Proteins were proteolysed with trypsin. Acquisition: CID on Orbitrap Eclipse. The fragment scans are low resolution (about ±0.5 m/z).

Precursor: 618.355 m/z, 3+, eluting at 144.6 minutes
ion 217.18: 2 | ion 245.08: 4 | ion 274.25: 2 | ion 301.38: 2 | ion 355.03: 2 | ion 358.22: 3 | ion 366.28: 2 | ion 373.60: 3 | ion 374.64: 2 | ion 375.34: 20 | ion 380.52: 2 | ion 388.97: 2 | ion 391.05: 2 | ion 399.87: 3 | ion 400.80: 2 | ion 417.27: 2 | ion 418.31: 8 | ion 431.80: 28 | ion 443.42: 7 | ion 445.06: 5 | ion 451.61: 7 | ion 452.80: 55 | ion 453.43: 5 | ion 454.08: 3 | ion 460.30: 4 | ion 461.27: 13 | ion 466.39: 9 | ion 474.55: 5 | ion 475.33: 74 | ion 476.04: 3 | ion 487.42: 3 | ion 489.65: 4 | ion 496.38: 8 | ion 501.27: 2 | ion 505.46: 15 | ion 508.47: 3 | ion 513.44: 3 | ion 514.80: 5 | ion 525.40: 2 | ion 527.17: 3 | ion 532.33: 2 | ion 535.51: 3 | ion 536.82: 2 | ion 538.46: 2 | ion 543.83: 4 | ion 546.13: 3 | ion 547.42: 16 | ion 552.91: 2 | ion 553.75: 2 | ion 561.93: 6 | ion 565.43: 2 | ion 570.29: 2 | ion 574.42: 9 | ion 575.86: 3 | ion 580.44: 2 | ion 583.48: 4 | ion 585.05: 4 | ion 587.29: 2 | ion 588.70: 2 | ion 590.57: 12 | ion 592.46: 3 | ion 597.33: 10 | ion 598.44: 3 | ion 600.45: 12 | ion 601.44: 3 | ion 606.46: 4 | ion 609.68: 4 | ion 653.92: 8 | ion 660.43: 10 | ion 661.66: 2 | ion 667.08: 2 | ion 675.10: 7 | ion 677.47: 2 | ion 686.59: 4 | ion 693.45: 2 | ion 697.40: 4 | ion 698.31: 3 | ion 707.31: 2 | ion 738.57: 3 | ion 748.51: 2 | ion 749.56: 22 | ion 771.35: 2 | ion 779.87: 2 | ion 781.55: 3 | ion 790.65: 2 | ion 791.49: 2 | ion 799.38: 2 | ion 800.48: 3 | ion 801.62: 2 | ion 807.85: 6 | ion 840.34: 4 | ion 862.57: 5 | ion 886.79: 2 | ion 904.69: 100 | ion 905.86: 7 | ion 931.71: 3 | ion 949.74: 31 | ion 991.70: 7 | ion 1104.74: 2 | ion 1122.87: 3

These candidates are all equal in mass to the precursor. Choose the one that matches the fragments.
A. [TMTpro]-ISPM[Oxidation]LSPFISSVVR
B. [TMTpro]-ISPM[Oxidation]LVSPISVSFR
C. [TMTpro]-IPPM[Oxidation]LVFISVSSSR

A

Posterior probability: 99%
Matched peaks: 547.42 = y5 | 660.43 = y6 | 904.69 = y8 | 452.80 = y8^2 | 991.70 = y9 | 496.38 = y9^2 | 1104.74 = y10 | 675.10 = y12^2 | 505.46 = b2 | 749.56 = b4 | 375.34 = b4^2 | 862.57 = b5 | 431.80 = b5^2 | 949.74 = b6 | 475.33 = b6^2 | 597.33 = b8^2 | 653.92 = b9^2 | 443.42 = y4-NH3 | 574.42 = a3 | 905.86 = y8 M+1